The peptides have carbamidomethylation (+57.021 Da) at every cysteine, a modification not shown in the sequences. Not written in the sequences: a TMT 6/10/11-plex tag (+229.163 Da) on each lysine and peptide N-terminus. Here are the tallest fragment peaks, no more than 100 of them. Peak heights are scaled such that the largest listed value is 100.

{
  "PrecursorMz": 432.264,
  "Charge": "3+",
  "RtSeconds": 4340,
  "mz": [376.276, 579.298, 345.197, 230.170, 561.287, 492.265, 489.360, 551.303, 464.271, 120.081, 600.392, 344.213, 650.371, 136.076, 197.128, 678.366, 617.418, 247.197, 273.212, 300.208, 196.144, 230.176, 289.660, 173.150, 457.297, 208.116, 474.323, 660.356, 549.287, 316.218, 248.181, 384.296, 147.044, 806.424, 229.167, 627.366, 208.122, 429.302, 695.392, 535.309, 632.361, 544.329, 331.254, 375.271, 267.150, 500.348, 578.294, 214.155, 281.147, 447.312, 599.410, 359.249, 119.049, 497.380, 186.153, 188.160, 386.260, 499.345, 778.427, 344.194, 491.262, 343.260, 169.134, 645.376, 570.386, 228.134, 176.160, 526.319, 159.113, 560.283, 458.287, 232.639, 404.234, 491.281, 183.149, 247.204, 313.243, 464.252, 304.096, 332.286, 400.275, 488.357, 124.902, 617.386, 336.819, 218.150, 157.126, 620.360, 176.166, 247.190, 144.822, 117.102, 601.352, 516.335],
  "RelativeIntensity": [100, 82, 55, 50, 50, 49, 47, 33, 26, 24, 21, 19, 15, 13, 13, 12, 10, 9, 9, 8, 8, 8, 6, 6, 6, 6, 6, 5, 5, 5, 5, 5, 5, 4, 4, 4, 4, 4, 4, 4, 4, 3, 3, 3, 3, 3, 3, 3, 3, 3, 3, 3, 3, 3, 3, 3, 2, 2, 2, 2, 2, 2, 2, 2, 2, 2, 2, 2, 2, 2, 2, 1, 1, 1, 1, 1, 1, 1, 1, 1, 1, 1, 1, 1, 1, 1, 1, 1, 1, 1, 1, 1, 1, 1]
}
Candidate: DFSVQIK (prob. 99%)
Mods: only the fixed ones
Formula: C54[13C]8H101N11[15N]2O16
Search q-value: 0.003
Neutral mass: 1293.770 Da
Stretches of unproven order: none
Identified fragments:
mz,ion
376.276,y1
489.360,y2
617.418,y3
345.197,b1
492.265,b2
579.298,b3
678.366,b4
806.424,b5
359.249,y1-NH3
599.410,y3-H2O
600.392,y3-NH3
561.287,b3-H2O
660.356,b4-H2O
464.271,a2
551.303,a3
650.371,a4
778.427,a5
228.134,int VQ
120.081,imm F
230.170,tag ion

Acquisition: Sampled organism(s): Homo sapiens. Cleavage enzyme: trypsin. The fragmentation method was HCD, and the measurements were made on Q Exactive HF.